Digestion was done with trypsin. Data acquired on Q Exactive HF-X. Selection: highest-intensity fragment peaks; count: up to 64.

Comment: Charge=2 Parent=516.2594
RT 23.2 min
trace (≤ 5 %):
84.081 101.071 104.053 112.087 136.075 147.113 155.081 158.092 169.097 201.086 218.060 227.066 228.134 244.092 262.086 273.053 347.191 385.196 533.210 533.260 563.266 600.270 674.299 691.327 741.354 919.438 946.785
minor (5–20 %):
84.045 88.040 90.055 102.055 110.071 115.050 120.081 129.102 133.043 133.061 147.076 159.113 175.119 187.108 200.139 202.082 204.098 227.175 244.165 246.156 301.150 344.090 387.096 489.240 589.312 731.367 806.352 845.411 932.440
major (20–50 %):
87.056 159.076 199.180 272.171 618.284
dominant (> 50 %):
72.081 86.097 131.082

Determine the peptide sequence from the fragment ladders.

The precursor appears at m/z 516.2594 with charge 2+; its neutral mass is 1030.504 Da.

From a start of water plus a proton (19.018), the y ions read from the C-terminal end:
y1 175.119: +156.101 = R
y2 246.156: +71.037 = A
y4 489.240: +243.084 = tentatively D + Q, or E + N, or G + W, order unknown
y5 618.284: +129.044 = E
y6 731.367: +113.083 = L/I
y7 845.411: +114.044 = N
y8 932.440: +87.029 = S
Delta mass, final y ion to intact peptide (MH+): 99.07 = V

For the b series, read from the N-terminus and start from a proton (1.007):
b2 187.108: +186.101 = tentatively S + V, order unknown
b3 301.150: +114.042 = N

So far the sequence reads VSNLE[gap 243.084]AR, with masses in place of the unread parts. Each L may be isoleucine.

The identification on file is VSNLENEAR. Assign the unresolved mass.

NE weighs 243.086, for the gap of 243.084.
Total: 1030.504 Da calculated, 1030.504 Da from the precursor.

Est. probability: 99%
Peaks accounted for: 72.081: Imm-V; 86.097: Imm-L/I; 87.056: Imm-N; 618.284: y5; 102.055: Imm-E; 489.240: y4; 159.113: a2; 246.156: y2; 175.119: y1; 187.108: b2; 84.045: Imm-E-H2O; 845.411: y7; 731.367: y6; 202.082: internal-SN; 200.139: internal-NL-CO; 932.440: y8; 301.150: b3; 201.086: internal-EA; 244.092: internal-EN; 228.134: internal-NL; 169.097: b2-H2O; 158.092: y1-NH3; 600.270: y5-H2O; 112.087: Imm-R-NH3